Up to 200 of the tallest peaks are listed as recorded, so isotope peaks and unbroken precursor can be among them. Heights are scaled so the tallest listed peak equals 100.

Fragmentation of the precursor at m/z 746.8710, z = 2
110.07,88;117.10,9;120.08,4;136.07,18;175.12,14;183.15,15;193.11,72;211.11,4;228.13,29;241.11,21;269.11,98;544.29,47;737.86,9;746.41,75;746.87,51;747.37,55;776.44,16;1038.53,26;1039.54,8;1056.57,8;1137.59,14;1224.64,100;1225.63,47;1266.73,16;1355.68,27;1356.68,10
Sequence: HMSVFDNVAFGLR (firm, 99%)
PTMs: none; Share of listed intensity explained: 60%; Bond coverage: 6 of 12; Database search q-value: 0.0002; Source protein: Sulfate/thiosulfate import ATP-binding protein CysA (cysA, Q88CL2); Residues: 88-100; Species: Pseudomonas putida; Measured neutral mass: 1491.727 Da; Residues whose order the peaks leave open: F5-D6, N7-L12
Identified fragments: 1224.64 (y11); 269.11 (b2); 110.07 (immonium H); 746.87 (parent^2); 1225.63 (y11+i); 1355.68 (y12); 1038.53 (y9); 241.11 (a2); 776.44 (y7); 1137.59 (y10); 175.12 (y1); 1356.68 (y12+i); 737.86 (parent-H2O^2); 120.08 (immonium F)

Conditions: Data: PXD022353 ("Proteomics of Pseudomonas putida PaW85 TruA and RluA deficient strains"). Source species: Pseudomonas putida KT2440. Experimental condition: strain: PaW85 (KT2440 isogenic); material: whole cells; genotype: wild type; medium: M9 glucose + casamino acids; time: mid-log phase. enzyme=trypsin. Run on LTQ Orbitrap XL.